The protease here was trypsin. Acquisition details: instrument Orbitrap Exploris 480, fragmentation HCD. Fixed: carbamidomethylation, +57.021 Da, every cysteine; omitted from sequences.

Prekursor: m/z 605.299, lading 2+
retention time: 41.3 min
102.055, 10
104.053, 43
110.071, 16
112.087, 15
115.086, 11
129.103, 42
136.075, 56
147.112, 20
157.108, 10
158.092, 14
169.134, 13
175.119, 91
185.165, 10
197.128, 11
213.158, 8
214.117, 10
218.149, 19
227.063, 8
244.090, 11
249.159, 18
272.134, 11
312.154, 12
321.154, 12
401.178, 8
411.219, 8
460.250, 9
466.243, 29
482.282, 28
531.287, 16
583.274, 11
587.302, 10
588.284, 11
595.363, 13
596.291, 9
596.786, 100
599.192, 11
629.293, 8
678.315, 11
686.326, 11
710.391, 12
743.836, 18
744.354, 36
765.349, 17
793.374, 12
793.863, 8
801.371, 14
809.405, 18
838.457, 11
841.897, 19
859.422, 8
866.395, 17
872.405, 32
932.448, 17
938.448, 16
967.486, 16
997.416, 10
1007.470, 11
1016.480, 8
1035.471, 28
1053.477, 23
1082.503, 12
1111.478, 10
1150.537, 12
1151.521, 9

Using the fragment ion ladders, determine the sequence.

Precursor m/z 605.299, charge 2+, neutral mass 1208.583 Da.

Reading from the C-terminal end, the y series starts at water plus a proton (19.018):
y1 175.119: +156.101 = R
y(n) 466.243: +291.124 = a gap, perhaps Q + Y
y(n) 809.405: +343.162 = a gap that this step does not resolve
y(n) 938.448: +129.043 = E
y(n) 1053.477: +115.029 = D
Step from the last y ion to MH+: 156.11 = R

b ions read from the N-terminal end; the starting point is a proton (1.007):
b2 272.134: +271.127 = a gap, perhaps D + R
b3 401.178: +129.044 = E
b(n) 744.354: +343.176 = a gap that this step does not resolve
b(n) 801.371: +57.017 = G
b(n) 872.405: +71.034 = A
b(n) 1035.471: +163.066 = Y
Last b ion to MH+ minus water: 156.11 = R

From these steps alone: RDE<gap 343.176>GAYR.

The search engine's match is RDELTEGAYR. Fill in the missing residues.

Gap 343.176 -> LTE (343.174)
Peptide mass: 1208.579 Da (calculated).

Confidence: 99%
Peaks accounted for:
| m/z | ion |
|---|---|
| 102.055 | imm. E |
| 112.087 | imm. R-NH3 |
| 136.075 | imm. Y |
| 157.108 | y1-H2O |
| 158.092 | y1-NH3 |
| 175.119 | y1 |
| 272.134 | b2 |
| 321.154 | y2-NH3 |
| 401.178 | b3 |
| 466.243 | y4 |
| 596.291 | p-H2O^2 |
| 596.786 | p-NH3^2 |
| 678.315 | y6-H2O |
| 744.354 | b6 |
| 801.371 | b7 |
| 809.405 | y7 |
| 872.405 | b8 |
| 938.448 | y8 |
| 1007.470 | a9 |
| 1035.471 | b9 |
| 1053.477 | y9 |